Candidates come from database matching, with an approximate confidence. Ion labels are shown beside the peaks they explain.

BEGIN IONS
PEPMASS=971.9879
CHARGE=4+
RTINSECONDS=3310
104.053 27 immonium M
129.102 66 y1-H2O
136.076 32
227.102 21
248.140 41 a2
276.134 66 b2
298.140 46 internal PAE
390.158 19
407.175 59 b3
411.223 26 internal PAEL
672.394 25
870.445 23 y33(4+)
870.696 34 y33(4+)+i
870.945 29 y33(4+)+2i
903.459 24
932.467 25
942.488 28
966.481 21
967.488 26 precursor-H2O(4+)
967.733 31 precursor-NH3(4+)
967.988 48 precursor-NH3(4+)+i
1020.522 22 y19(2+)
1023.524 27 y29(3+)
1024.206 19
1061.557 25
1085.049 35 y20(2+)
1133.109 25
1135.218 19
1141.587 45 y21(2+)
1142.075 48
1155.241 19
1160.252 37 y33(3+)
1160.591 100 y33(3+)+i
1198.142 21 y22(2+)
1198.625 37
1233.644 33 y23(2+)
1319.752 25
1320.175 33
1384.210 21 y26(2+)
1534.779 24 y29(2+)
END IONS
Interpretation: QFMPAELTAEETAAILETVMKETGASAKKDMGQVMK
Chance of being right: 90%
Runners-up: none
Elemental formula: C166H278N42O56S4 | Theoretical neutral mass: 3883.9080 Da | Precursor error: +3.7 ppm | Backbone bonds with an ion: 9 of 35 | Protein match: GatB/YqeY domain protein (Amuc_0067, B2ULC3) | Residues: 99-134 | Taxon: Akkermansia muciniphila | Neutral mass: 3883.922 Da

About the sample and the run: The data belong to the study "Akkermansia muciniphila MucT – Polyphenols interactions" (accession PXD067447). The sample was prepared from Akkermansia muciniphila ATCC BAA-835. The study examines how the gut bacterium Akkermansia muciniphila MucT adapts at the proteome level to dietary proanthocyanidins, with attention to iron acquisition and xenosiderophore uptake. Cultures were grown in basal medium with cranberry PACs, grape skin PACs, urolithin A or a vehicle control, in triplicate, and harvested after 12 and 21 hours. Sample details: strain: MucT (ATCC BAA-835); material: cells; medium: basal medium; treatment: vehicle control; time: 21 h. The protease used was trypsin. Instrument and fragmentation method: Orbitrap Exploris 480, HCD.